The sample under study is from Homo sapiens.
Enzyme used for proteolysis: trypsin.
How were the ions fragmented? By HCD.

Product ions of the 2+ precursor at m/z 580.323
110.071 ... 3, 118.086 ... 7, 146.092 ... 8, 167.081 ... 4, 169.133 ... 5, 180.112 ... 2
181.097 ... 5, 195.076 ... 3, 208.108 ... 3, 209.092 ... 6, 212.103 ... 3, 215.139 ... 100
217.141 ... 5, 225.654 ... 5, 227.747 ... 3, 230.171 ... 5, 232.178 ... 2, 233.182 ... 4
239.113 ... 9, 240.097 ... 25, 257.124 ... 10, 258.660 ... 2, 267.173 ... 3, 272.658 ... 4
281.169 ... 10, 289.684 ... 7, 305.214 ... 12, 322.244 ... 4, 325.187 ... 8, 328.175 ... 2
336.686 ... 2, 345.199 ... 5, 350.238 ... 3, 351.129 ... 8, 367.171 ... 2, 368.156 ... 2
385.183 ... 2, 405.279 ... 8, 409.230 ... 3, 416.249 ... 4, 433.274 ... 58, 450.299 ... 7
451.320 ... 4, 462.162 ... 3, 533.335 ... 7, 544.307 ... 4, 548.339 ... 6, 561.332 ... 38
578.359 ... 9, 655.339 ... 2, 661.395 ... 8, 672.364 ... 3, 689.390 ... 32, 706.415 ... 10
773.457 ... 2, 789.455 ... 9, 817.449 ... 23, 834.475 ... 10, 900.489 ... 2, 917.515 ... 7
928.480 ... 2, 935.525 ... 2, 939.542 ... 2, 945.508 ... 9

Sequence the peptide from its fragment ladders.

The precursor ion (m/z 580.323, charge 2+) has a neutral mass of 1158.631 Da.

Start at 1.007 (a proton) and follow the b series from the N-terminus:
b1 433.274: +432.267 = Q with the terminal +304.21
b2 561.332: +128.058 = Q
b3 689.390: +128.058 = Q
b4 817.449: +128.059 = Q
b5 945.508: +128.059 = Q
MH+ less water exceeds the last b ion by 196.12, corresponding to a gap that fits P + V (order open)

These singly charged ions give only part of the sequence: (+304.21)-QQQQQ<196.12>.

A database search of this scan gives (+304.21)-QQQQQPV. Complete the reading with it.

196.12 Da is PV, whose residues add up to 196.121.
Whole peptide: calculated 1158.632 Da, measured 1158.631.

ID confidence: 99%
Ion assignments:
| m/z | ion |
|---|---|
| 118.09 | y1 |
| 215.14 | y2 |
| 257.12 | QQ internal |
| 305.21 | intact tag |
| 325.19 | y3-H2O |
| 385.18 | QQQ internal |
| 405.28 | a1 |
| 433.27 | b1 |
| 533.34 | a2 |
| 544.31 | b2-NH3 |
| 561.33 | b2 |
| 661.40 | a3 |
| 672.36 | b3-NH3 |
| 689.39 | b3 |
| 789.46 | a4 |
| 817.45 | b4 |
| 917.52 | a5 |
| 928.48 | b5-NH3 |
| 945.51 | b5 |